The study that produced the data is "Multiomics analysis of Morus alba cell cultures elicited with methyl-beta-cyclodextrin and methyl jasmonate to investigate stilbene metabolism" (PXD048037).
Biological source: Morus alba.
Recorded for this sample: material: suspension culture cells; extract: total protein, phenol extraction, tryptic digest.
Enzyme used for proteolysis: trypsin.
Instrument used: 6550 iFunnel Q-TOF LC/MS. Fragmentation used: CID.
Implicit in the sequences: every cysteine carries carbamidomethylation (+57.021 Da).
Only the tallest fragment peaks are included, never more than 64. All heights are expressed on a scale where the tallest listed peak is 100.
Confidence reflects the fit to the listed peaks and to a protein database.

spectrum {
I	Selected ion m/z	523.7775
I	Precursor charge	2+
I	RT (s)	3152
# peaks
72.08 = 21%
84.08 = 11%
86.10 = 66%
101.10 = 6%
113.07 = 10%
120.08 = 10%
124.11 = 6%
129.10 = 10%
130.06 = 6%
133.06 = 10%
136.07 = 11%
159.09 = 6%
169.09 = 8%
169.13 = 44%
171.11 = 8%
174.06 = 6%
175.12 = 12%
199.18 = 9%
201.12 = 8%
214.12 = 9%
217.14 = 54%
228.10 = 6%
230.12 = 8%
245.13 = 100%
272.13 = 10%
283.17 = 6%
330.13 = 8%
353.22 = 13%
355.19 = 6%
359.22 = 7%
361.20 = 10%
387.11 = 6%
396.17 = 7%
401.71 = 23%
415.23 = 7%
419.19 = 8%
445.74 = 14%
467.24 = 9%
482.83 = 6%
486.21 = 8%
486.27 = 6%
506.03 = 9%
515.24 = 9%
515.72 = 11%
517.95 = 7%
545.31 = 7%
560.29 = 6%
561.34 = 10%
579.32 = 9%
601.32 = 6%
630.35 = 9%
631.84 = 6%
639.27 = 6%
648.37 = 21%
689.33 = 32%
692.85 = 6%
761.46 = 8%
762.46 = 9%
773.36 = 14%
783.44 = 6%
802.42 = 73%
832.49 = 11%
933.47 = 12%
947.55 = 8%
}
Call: LMIEQAWR
Probability: 0.99
PTMs: none; Elemental formula: C47H75N13O12S; Calculated monoisotopic mass: 1045.5379 Da; Backbone bonds with an ion: 6 of 7; Precursor neutral mass: 1045.540 Da; Order not fixed by the main ion series: Q5-A6
Peak identities: [(86.10, "Imm-L/I"), (159.09, "Imm-W"), (175.12, "y1"), (217.14, "a2"), (245.13, "b2"), (361.20, "y2"), (401.71, "y6^2+"), (467.24, "y7^2+"), (560.29, "y4"), (689.33, "y5"), (802.42, "y6"), (933.47, "y7")]